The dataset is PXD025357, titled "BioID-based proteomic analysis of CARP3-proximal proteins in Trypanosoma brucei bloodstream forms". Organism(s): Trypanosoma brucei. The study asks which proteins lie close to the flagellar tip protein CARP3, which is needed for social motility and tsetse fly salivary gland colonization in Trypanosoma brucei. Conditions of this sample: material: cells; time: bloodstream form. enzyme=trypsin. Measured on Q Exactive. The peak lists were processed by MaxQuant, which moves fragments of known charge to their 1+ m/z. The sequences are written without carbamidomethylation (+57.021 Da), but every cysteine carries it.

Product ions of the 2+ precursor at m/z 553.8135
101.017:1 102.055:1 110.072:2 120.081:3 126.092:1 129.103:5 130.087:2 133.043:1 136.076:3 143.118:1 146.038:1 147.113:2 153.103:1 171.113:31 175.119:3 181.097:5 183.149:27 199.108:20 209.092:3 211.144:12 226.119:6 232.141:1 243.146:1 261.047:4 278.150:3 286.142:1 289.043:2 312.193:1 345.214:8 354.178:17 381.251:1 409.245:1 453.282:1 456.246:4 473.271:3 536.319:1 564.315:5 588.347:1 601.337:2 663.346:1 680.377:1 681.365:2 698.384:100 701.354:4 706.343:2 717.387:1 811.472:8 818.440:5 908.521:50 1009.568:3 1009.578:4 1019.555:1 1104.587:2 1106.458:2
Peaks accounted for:
mz,ion
147.113,y1 +K
345.214,y3 +PT
473.271,y4 +Q
601.337,y5 +Q
698.384,y6 +P
811.472,y7 +L
908.521,y8 +P
1009.568,y9 +T
199.108,b2 +PT
409.245,b4 +PL
129.103,y1-H2O
130.087,y1-NH3
456.246,y4-NH3
680.377,y6-H2O
181.097,b2-H2O
278.150,b3-H2O
171.113,a2
381.251,a4
183.149,int. PL-CO
211.144,int. PL
226.119,int. PQ
312.193,int. TPL
354.178,int. PQQ
564.315,int. PLPQQ
Best match: PTPLPQQPTK
Confidence in the match: 0.99
Modifications: none; Theoretical neutral mass: 1105.6132 Da; Mass error: -0.6 ppm; Explained intensity: 84%; Bond coverage: 8 of 9; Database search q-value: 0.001; Protein match: Flagellum targeting protein kharon1 (Tb10.6k15.1500, Q38A80); Measured neutral mass: 1105.612 Da; Termini: one end was not made by the enzyme; Residues the ladder does not order: P8-T9